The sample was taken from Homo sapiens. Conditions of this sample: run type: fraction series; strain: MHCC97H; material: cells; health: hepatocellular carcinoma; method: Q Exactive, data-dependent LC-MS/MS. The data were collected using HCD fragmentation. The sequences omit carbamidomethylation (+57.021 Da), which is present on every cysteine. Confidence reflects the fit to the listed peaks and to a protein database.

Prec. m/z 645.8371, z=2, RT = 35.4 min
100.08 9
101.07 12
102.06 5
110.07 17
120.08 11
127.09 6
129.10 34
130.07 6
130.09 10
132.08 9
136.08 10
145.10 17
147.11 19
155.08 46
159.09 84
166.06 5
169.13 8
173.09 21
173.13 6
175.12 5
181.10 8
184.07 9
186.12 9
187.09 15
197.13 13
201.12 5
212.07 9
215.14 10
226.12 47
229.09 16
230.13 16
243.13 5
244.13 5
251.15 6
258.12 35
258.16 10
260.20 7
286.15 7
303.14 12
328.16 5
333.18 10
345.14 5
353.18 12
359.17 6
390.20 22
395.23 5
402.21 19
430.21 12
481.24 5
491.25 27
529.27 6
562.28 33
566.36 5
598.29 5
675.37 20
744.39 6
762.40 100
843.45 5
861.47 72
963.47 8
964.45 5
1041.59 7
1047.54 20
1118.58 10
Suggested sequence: ATAWVSLATGGEK (prob. 0.99)
Mods: none
Formula: C57H91N15O19
Monoisotopic mass: 1289.6616 Da
Error: -1.5 ppm
Backbone bonds with an ion: 10 of 12
Measured neutral mass: 1289.660 Da
Annotated peaks:
102.06 immonium E
129.10 y1-H2O
130.09 y1-NH3
145.10 a2
147.11 y1
155.08 b2-H2O
159.09 immonium W
173.09 b2
173.13 internal-SL-CO
201.12 internal-SL
226.12 b3-H2O
230.13 internal-AW-CO
244.13 b3
258.12 internal-AW
258.16 internal-WV-CO
286.15 internal-WV
333.18 y3
345.14 internal-TGGE
359.17 internal-TAW
390.20 y4
402.21 a4
430.21 b4
491.25 y5
529.27 b5
562.28 y6
675.37 y7
744.39 y8-H2O
762.40 y8
843.45 y9-H2O
861.47 y9
1047.54 y10
1118.58 y11